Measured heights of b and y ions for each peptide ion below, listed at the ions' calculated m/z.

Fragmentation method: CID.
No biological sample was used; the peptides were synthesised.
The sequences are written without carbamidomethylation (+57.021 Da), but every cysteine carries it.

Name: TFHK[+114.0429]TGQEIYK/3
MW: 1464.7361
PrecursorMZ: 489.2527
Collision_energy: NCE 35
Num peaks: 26
147.113 4 y1
249.123 19 b2
276.655 5 y4++
310.176 14 y2
314.664 7 b4++
340.684 1 y5++
365.188 36 b5++
369.195 7 y6++
386.182 19 b3
393.698 15 b6++
419.719 8 y7++
423.260 15 y3
457.728 19 b7++
522.249 14 b8++
540.788 43 y8++
552.303 46 y4
578.791 33 b9++
609.317 100 y9++
628.320 8 b4
660.323 26 b10++
680.361 12 y5
682.852 19 y10++
729.368 3 b5
737.383 44 y6
786.389 2 b6
838.430 12 y7

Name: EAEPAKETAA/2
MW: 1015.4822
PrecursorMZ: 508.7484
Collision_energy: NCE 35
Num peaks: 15
161.092 7 y2
201.087 17 b2
330.130 26 b3
344.187 63 y7++
391.182 4 y4
408.709 30 y8++
427.182 7 b4
428.706 24 b8++
444.227 4 y9++
464.225 100 b9++
519.277 7 y5
687.367 61 y7
816.410 28 y8
856.405 13 b8
927.442 9 b9

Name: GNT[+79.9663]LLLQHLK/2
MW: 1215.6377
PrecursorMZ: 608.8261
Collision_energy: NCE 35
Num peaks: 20
260.197 11 y2
353.086 14 b3
376.245 3 y6++
397.256 30 y3
432.787 6 y7++
466.170 9 b4
479.231 6 b8++
523.294 13 y8++
525.314 35 y4
535.773 7 b9++
579.254 10 b5
580.315 25 y9++
638.398 100 y5
692.338 2 b6
751.482 77 y6
820.396 5 b7
864.567 39 y7
957.455 10 b8
1045.581 3 y8
1070.539 18 b9

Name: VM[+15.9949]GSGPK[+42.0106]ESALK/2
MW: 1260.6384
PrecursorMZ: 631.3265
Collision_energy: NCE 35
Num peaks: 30
247.111 13 b2
260.197 3 y2
304.133 3 b3
331.234 3 y3
359.211 2 y6++
391.165 7 b4
407.737 5 y7++
418.266 15 y4
422.697 1 b8++
436.248 3 y8++
448.186 3 b5
466.213 2 b9++
479.764 3 y9++
501.732 3 b10++
508.275 6 y10++
545.239 3 b6
547.309 13 y5
558.274 1 b11++
581.792 39 y11++
715.344 3 b7
717.414 2 y6
814.467 17 y7
844.387 5 b8
871.488 33 y8
931.419 1 b9
958.520 11 y9
1002.456 3 b10
1015.542 100 y10
1115.540 6 b11
1162.577 1 y11

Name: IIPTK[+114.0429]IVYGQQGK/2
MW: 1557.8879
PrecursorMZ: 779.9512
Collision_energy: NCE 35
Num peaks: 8
517.273 5 y5
667.414 100 b5
680.336 5 y6
723.409 3 y12++
879.566 2 b7
892.489 3 y8
1042.630 2 b8
1332.727 4 y11

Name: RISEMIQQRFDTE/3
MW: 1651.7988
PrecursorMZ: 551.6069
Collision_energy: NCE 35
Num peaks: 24
249.108 7 y2
309.157 5 b5++
334.156 2 y5++
364.135 2 y3
365.699 8 b6++
398.185 2 y6++
429.729 26 b7++
462.215 4 y7++
486.267 2 b4
493.758 19 b8++
511.203 6 y4
518.757 5 y8++
571.809 25 b9++
584.277 1 y9++
617.308 10 b5
645.343 20 b10++
648.798 4 y10++
667.305 5 y5
702.856 46 b11++
730.392 6 b6
753.380 100 b12++
795.363 13 y6
858.450 3 b7
923.422 3 y7

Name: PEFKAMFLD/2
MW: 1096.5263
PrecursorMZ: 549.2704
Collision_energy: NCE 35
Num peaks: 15
227.103 12 b2
247.129 12 y2
374.171 11 b3
394.197 5 y3
426.210 10 b7++
482.752 100 b8++
502.266 16 b4
525.238 12 y4
573.303 4 b5
704.344 19 b6
724.370 12 y6
851.412 29 b7
871.438 64 y7
964.496 10 b8
1000.481 10 y8